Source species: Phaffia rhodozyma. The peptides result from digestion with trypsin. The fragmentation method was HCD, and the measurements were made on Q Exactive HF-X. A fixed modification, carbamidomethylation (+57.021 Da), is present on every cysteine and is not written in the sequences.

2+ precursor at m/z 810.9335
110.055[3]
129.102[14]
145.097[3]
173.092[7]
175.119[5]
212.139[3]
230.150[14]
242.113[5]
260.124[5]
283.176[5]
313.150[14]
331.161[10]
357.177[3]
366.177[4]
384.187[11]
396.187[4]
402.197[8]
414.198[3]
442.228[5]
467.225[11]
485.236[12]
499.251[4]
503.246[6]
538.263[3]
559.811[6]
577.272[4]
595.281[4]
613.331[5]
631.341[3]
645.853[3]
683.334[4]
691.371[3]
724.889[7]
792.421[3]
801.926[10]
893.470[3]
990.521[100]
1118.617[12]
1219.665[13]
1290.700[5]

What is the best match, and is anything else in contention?
TASAATKPTTSATSAVR (99%)

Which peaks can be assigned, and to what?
{"y10+": 990.52, "b4-H2O+": 313.15, "int. TK": 230.15, "y12+": 1219.67, "b6-H2O+": 485.24, "y11+": 1118.62, "b5-H2O+": 384.19, "b4+": 331.16, "precursor-H2O++": 801.93, "b5+": 402.20, "y15++": 724.89, "b2+": 173.09, "y11++": 559.81, "b6+": 503.25, "y13+": 1290.70, "b7-H2O+": 613.33, "y1+": 175.12, "b3-H2O+": 242.11, "b3+": 260.12, "y7+": 691.37, "int. TK-H2O": 212.14, "y9+": 893.47, "a2+": 145.10, "b7+": 631.34, "y8+": 792.42, "y13++": 645.85}